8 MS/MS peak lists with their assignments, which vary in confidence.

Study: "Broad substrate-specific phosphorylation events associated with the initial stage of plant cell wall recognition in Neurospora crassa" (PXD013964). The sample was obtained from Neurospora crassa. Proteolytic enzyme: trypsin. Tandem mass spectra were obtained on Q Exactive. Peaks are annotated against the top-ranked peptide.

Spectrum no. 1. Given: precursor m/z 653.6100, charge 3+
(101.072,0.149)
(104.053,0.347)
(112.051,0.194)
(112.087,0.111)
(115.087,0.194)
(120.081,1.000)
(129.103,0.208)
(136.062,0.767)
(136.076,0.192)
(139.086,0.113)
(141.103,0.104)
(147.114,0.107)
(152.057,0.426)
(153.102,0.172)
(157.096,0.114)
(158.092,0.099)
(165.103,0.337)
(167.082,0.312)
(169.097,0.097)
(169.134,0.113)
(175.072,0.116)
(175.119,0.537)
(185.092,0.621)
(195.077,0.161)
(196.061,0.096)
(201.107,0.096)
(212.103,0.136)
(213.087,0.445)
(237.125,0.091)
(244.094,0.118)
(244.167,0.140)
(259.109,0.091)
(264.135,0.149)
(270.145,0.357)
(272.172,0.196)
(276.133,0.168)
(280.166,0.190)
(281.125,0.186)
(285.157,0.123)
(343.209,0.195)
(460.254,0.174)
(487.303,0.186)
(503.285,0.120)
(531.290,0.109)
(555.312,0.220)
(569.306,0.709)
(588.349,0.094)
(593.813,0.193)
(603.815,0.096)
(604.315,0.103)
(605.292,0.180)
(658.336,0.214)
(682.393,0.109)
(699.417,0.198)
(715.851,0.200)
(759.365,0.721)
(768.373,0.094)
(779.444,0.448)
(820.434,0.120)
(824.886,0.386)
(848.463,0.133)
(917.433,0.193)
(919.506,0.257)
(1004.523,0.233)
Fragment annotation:
* 175.119 = y1+ +R
* 213.087 = b2+ +DP
* 158.092 = y1-NH3+
* 531.290 = y5-H3PO4+
* 917.433 = y9-H3PO4+
* 593.813 = y11-H3PO4++
* 658.336 = y12-H3PO4++
* 715.851 = y13-H3PO4++
* 759.365 = y14-H3PO4++
* 824.886 = y15-H3PO4++
* 195.077 = b2-H2O+
* 185.092 = a2+
* 104.053 = imm M
* 112.087 = imm R-NH3
Peptide call: DPMSDEIRPSSDS(+79.97)VTSR (confidence 0.60); alternatively DPMSDEIRPSSDSVTS(+79.97)R (confidence 0.15); alternatively DPMSDEIRPSSDSVT(+79.97)SR (confidence 0.10); alternatively DPMSDEIRPSS(+79.97)DSVTSR (confidence 0.10)
The peaks do not settle the modification site.

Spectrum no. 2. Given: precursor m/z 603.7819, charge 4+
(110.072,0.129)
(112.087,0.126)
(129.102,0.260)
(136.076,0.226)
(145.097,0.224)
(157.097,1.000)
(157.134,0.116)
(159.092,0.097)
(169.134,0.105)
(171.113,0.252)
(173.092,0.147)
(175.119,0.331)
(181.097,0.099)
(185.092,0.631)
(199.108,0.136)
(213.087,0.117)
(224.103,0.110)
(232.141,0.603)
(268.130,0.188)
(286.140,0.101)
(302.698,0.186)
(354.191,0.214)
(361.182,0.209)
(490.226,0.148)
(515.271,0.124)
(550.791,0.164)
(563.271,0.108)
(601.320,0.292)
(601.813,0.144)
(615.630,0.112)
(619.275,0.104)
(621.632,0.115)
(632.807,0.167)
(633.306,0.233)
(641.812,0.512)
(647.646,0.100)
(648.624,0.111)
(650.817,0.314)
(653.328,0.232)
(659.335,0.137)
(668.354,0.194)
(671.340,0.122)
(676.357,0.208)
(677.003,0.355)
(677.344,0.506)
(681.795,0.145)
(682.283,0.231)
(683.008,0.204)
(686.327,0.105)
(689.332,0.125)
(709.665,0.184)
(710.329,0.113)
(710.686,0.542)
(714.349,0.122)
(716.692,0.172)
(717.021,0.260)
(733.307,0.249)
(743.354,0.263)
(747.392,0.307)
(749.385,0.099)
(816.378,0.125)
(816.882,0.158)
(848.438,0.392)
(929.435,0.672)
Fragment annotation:
* 175.119 = y1+ +R
* 232.141 = y2+ +G
* 361.182 = y3+ +E
* 181.097 = y3++
* 490.226 = y4+ +E
* 619.275 = y5+ +E
* 733.307 = y6+ +N
* 929.435 = y8+ +PV
* 709.665 = y18+++
* 743.354 = y19+++ +T
* 185.092 = b2+ +SP
* 286.140 = b3+ +T
* 641.812 = y11-H3PO4++
* 681.795 = y11-H2O++
* 682.283 = y11-NH3++
* 816.378 = y14-H3PO4++
* 268.130 = b3-H2O+
* 848.438 = b16-H3PO4++
* 157.097 = a2+
* 145.097 = int. TA-CO
* 171.113 = int. IG
* 173.092 = int. TA
* 199.108 = int. PT
* 110.072 = imm H
* 112.087 = imm R-NH3
* 816.882 = y14-H3PO4++ isotope
Peptide call: SPTAIGRPHDQRS(+79.97)PVNEEEGR (confidence 0.98)
Error: +0.2 ppm; Order not fixed by the main ion series: S1-P2, A4-S13, P14-V15

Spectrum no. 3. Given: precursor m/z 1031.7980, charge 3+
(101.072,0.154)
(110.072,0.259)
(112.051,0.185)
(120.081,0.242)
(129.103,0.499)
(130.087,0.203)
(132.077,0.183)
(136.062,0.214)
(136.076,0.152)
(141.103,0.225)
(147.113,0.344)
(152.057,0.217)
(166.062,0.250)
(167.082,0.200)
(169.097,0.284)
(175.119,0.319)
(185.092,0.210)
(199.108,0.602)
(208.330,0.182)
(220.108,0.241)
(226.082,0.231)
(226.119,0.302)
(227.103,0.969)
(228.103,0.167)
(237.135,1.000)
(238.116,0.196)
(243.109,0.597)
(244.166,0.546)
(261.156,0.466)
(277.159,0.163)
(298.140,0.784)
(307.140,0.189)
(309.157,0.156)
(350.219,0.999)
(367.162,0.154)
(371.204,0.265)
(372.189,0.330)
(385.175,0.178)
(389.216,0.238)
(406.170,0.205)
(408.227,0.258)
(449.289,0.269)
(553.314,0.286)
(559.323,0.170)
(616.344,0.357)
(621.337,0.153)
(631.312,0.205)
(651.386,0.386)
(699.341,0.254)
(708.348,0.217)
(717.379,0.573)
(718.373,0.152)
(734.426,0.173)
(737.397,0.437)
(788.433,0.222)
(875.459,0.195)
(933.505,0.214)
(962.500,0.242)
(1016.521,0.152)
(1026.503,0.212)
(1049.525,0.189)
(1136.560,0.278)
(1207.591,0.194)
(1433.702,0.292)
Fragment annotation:
* 147.113 = y1+ +K
* 261.156 = y2+ +N
* 389.216 = y3+ +Q
* 559.323 = y5+ +GI
* 616.344 = y6+ +G
* 788.433 = y8+ +AT
* 875.459 = y9+ +S
* 962.500 = y10+ +S
* 1049.525 = y11+ +S
* 1136.560 = y12+ +S
* 1207.591 = y13+ +A
* 1433.702 = y15+ +PE
* 237.135 = b2+ +VH
* 350.219 = b3+ +L
* 449.289 = b4+ +V
* 621.337 = b6+ +GD
* 129.103 = y1-H2O+
* 130.087 = y1-NH3+
* 371.204 = y3-H2O+
* 372.189 = y3-NH3+
* 708.348 = y15-H2O++
* 298.140 = int. APE
* 385.175 = int. PEAS
* 101.072 = imm Q
* 110.072 = imm H
Peptide call: VHLVGDSNSNSGSAS(+79.97)PAPEASSSSATGGIQNK (confidence 0.40); alternatively VHLVGDS(+79.97)NSNSGSASPAPEASSSSATGGIQNK (confidence 0.20); alternatively VHLVGDSNS(+79.97)NSGSASPAPEASSSSATGGIQNK (confidence 0.20); alternatively VHLVGDSNSNS(+79.97)GSASPAPEASSSSATGGIQNK (confidence 0.10)
The peaks do not settle the modification site.

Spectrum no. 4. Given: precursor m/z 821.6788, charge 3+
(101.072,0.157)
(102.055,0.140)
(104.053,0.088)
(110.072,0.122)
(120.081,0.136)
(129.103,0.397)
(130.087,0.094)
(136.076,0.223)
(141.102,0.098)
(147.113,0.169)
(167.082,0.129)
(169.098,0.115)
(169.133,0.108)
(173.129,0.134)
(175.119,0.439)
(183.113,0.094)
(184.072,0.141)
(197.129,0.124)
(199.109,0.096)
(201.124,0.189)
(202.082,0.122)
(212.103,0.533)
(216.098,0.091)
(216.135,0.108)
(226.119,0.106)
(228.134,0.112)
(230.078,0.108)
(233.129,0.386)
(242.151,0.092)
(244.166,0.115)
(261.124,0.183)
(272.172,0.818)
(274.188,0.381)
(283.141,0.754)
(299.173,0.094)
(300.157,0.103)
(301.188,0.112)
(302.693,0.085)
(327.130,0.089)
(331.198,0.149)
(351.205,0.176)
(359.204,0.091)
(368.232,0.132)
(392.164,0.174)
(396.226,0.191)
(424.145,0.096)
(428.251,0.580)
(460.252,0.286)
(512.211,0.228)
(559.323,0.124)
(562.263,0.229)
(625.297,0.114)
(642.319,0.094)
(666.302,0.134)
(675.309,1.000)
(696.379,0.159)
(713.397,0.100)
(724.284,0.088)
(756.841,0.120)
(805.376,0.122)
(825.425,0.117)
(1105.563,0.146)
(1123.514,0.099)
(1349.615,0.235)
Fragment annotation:
* 175.119 = y1+ +R
* 274.188 = y2+ +V
* 460.252 = y4+ +GE
* 559.323 = y5+ +V
* 696.379 = y6+ +H
* 825.425 = y7+ +E
* 230.078 = b2+ +ND
* 327.130 = b3+ +P
* 512.211 = b5+ +NA
* 625.297 = b6+ +I
* 1123.514 = y10-H3PO4+
* 562.263 = y10-H3PO4++
* 1349.615 = y12-H3PO4+
* 675.309 = y12-H3PO4++
* 756.841 = y13-H3PO4++
* 805.376 = y14-H3PO4++
* 424.145 = b4-NH3+
* 202.082 = a2+
* 283.141 = int. PNA
* 299.173 = int. NAI
* 392.164 = int. MPY
* 396.226 = int. PNAI
* 102.055 = imm E
* 104.053 = imm M
* 110.072 = imm H
* 136.076 = imm Y
Peptide call: NDPNAIMPYPES(+79.97)NDEHVGEVR (confidence 0.99)
Error: -2.6 ppm; Order not fixed by the main ion series: N1-D2, N4-A5, M7-D14, G18-E19

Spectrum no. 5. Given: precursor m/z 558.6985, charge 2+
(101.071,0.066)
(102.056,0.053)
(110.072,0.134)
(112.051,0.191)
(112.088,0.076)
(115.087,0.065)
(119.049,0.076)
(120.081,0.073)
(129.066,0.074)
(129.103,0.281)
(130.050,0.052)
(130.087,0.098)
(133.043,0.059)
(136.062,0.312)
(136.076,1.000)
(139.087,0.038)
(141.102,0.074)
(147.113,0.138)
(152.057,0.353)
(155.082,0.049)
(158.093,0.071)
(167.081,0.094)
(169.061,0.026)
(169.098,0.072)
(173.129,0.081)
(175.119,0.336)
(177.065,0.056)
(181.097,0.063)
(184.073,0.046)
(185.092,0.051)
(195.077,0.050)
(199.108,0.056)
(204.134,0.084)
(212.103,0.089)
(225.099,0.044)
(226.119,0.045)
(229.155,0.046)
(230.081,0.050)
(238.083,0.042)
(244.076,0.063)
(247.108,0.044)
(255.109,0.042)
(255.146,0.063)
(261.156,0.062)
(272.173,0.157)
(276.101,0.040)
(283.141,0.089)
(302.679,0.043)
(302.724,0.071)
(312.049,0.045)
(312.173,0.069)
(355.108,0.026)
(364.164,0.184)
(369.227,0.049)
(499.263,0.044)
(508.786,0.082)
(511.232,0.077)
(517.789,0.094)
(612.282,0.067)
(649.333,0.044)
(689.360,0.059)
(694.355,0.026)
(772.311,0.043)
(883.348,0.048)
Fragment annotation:
* 147.113 = y1+ +K
* 204.134 = y2+ +G
* 364.164 = y3+ +C(+57.02)
* 511.232 = y4+ +F
* 612.282 = y5+ +T
* 772.311 = y6+ +C(+57.02)
* 129.103 = y1-H2O+
* 130.087 = y1-NH3+
* 247.108 = b2-H3PO4+
* 120.081 = imm F
* 133.043 = imm C(cam)
* 136.076 = imm Y
Peptide call: YT(+79.97)C(+57.02)TFC(+57.02)GK (confidence 0.99)
Error: +0.7 ppm; Order not fixed by the main ion series: Y1-T2

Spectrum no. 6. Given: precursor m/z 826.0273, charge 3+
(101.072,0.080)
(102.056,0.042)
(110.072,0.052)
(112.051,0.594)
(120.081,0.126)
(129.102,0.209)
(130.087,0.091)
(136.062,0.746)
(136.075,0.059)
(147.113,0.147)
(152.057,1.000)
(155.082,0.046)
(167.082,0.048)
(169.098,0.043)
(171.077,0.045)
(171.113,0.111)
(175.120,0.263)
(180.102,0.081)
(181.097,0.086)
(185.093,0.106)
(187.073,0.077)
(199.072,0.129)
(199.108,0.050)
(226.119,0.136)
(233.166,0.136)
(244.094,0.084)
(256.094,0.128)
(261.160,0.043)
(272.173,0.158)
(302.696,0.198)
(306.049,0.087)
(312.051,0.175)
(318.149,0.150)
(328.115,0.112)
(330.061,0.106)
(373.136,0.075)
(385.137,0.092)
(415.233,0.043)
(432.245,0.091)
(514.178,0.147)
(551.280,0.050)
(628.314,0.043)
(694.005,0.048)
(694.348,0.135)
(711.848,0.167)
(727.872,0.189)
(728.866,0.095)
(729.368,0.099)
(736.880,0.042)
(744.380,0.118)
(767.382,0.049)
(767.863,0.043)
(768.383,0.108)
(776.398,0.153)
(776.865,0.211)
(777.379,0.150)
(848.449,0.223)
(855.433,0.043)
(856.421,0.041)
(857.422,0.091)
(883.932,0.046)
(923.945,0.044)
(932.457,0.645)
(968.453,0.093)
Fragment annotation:
* 175.120 = y1+ +R
* 628.314 = y6+
* 968.453 = y9+ +PEN
* 711.848 = y13++
* 768.383 = y14++ +L
* 855.433 = y16++ +SS
* 883.932 = y17++ +G
* 932.457 = y18++ +P
* 187.073 = b2+ +DA
* 923.945 = y18-NH3++
* 256.094 = b3-H3PO4+
* 385.137 = b4-H3PO4+
* 514.178 = b5-H3PO4+
* 101.072 = imm Q
* 102.056 = imm E
Peptide call: DAS(+79.97)EEPGSSLPSNRPENGPQGNR via the M+1 peak (confidence 0.90)
Order not fixed by the main ion series: D1-A2, S3-E5, P11-R14, P15-N17, G18-N22

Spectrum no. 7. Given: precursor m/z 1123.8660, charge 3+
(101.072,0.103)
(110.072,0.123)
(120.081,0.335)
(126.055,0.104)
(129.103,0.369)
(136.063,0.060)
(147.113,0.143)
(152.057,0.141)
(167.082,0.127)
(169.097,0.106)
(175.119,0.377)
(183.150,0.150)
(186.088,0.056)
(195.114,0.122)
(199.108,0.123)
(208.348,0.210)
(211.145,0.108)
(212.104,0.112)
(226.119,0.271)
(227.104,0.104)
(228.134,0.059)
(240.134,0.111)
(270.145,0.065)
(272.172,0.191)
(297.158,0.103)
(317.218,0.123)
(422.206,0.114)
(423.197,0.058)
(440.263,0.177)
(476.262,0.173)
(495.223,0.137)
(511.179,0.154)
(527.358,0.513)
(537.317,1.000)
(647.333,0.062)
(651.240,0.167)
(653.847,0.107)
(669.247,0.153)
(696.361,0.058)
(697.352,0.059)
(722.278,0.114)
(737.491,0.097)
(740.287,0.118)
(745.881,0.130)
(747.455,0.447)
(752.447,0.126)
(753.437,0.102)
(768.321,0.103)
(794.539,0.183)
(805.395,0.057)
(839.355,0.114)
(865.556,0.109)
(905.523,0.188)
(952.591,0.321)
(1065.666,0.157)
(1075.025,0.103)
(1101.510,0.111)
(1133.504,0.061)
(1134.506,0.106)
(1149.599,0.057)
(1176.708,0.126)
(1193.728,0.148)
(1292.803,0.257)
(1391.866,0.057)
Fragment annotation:
* 175.119 = y1+ +R
* 272.172 = y2+ +P
* 440.263 = y4+ +PA
* 537.317 = y5+ +P
* 747.455 = y7+ +PL
* 905.523 = y9+ +SA
* 1149.599 = y11+ +ED
* 226.119 = b2+ +QP
* 422.206 = b4-H2O+
* 696.361 = b13-H3PO4++
* 101.072 = a1+
Peptide call: QPVDKKPET(+79.97)GTIDLTGTDDEEDSAPLPPAPR (confidence 0.40); alternatively QPVDKKPETGT(+79.97)IDLTGTDDEEDSAPLPPAPR (confidence 0.35); alternatively QPVDKKPETGTIDLTGT(+79.97)DDEEDSAPLPPAPR (confidence 0.05); alternatively QPVDKKPETGTIDLT(+79.97)GTDDEEDSAPLPPAPR (confidence 0.05)
The peaks do not settle the modification site.

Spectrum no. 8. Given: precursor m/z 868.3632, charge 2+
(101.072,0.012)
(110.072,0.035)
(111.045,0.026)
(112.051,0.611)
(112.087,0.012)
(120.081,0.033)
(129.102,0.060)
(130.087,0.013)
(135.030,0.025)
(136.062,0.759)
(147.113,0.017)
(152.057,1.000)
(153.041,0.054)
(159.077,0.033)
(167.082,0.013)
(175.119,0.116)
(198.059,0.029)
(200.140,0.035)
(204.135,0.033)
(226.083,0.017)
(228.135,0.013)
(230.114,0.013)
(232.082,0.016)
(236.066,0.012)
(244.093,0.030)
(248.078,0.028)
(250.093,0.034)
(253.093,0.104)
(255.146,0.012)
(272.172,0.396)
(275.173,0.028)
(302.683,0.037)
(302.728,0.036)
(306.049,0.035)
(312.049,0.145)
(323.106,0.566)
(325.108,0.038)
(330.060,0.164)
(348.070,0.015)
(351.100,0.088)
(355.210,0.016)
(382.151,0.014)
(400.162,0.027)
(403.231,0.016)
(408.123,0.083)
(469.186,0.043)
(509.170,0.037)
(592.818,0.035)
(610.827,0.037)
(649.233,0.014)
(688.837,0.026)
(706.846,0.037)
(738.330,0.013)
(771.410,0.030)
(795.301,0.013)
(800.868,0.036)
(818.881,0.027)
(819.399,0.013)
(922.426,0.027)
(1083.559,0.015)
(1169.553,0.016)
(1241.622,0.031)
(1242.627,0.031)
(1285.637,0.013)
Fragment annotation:
* 147.113 = y1+ +K
* 204.135 = y2+ +G
* 275.173 = y3+ +A
* 403.231 = y5+ +GA
* 1169.553 = y14+
* 253.093 = b2+ +DH
* 400.162 = b3+ +F
* 795.301 = b17++
* 129.102 = y1-H2O+
* 130.087 = y1-NH3+
* 382.151 = b3-H2O+
* 469.186 = b4-H3PO4+
* 101.072 = imm Q
* 110.072 = imm H
* 120.081 = imm F
Peptide call: DHFS(+79.97)PGPGGTQGDGAAGK (confidence 0.85)
Error: +6.9 ppm; Order not fixed by the main ion series: D1-H2, P5-D13, G14-A15